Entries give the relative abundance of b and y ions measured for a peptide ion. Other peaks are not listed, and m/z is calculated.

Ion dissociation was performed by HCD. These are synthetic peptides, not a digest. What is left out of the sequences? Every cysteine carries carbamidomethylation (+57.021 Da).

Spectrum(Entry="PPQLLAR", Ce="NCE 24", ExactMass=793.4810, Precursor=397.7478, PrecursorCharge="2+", mz_array=[175.119,195.113,246.156,323.171,349.221,359.240,472.324,549.340,600.383,620.377,697.436], intensity_array=[7,4,3,3,100,5,16,3,18,3,45], ion=["y1","b2","y2","b3","y6^2+","y3","y4","b5","y5","b6","y6"])

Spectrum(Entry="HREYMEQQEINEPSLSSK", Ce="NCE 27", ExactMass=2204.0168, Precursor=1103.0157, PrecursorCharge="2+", mz_array=[147.113,234.145,294.167,321.177,434.261,521.293,586.273,616.262,618.346,672.804,717.314,729.825,747.388,794.346,842.873,846.356,861.431,886.389,942.931,986.447,1029.963,1034.486,1102.474,1231.516,1344.600,1359.675,1458.643,1488.718,1587.686,1884.854,1911.864], intensity_array=[3,6,9,23,8,4,5,4,100,3,9,5,13,19,5,13,21,11,9,21,11,8,17,22,22,6,14,2,69,5,3], ion=["y1","y2","b2","y3","y4","y5","b4","b9^2+","y6","b10^2+","b5","b11^2+","y7","b12^2+","b13^2+","b6","y8","b14^2+","b15^2+","b16^2+","b17^2+","y17^2+","b8","b9","b10","y12","b11","y13","b12","b15","y16"])

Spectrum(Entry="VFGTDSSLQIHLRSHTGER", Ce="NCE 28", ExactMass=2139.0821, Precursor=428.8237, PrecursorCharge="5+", mz_array=[175.119,181.095,247.144,304.162,304.166,361.183,364.860,402.555,405.213,421.715,445.241,462.231,478.257,482.936,511.946,520.240,540.957,546.786,579.299,603.329,667.358,686.322,723.900,767.416,810.932,868.445], intensity_array=[22,2,28,9,9,10,21,20,3,15,15,10,33,40,27,12,21,100,12,87,81,3,21,9,7,3], ion=["y1","y3^2+","b2","y2","b3","y3","y9^3+","y10^3+","b4","y7^2+","y11^3+","y4","y8^2+","y12^3+","y13^3+","b5","y14^3+","y9^2+","y15^3+","y10^2+","y11^2+","y6","y12^2+","y13^2+","y14^2+","y15^2+"])

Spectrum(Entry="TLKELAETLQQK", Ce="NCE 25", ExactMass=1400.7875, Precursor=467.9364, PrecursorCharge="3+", mz_array=[147.113,215.139,258.661,275.171,309.184,328.703,343.234,373.706,393.224,403.230,409.224,443.748,472.277,516.314,594.335,617.362,650.877,656.398,746.404,785.440,817.441,886.488], intensity_array=[26,33,9,18,17,15,9,4,8,44,8,13,16,63,75,100,12,39,50,25,7,8], ion=["y1","b2","y4^2+","y2","y5^2+","b6^2+","b3","y6^2+","b7^2+","y3","y7^2+","b8^2+","b4","y4","y10^2+","y5","y11^2+","b6","y6","b7","y7","b8"])

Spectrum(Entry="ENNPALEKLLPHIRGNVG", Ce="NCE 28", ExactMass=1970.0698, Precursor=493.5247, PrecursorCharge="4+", mz_array=[175.108,244.093,376.712,425.238,444.930,481.780,482.624,506.303,538.322,538.654,561.649,576.669,602.370,614.683,615.357,666.891,723.433,752.416,758.952,807.478,849.469,962.553], intensity_array=[3,3,3,21,1,6,8,15,6,100,2,15,7,4,9,9,11,3,9,4,16,2], ion=["y2","b2","y7^2+","y8^2+","y12^3+","y9^2+","y13^3+","y14^3+","y10^2+","y15^3+","b15^3+","y16^3+","y11^2+","y17^3+","y6","y12^2+","y13^2+","y7","y14^2+","y15^2+","y8","y9"])

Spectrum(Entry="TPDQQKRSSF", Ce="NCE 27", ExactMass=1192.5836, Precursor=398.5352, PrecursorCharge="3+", mz_array=[166.086,199.108,253.118,312.677,314.135,340.150,349.677,376.706,440.735,471.244,496.251,498.249,514.760,546.775,624.346,752.405,880.464,995.490], intensity_array=[3,1,1,1,1,1,1,1,6,1,4,30,1,100,4,3,2,2], ion=["y1","b2","y2","y5^2+","b3","y3","b6^2+","y6^2+","y7^2+","b8^2+","y4","y8^2+","b9^2+","y9^2+","y5","y6","y7","y8"])

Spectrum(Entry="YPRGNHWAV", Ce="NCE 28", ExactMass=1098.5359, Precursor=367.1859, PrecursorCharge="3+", mz_array=[118.086,189.123,363.178,456.217,468.744,491.736,588.289,725.348], intensity_array=[90,29,81,51,61,47,36,100], ion=["y1","y2","b6^2+","b7^2+","y8^2+","b8^2+","b5","b6"])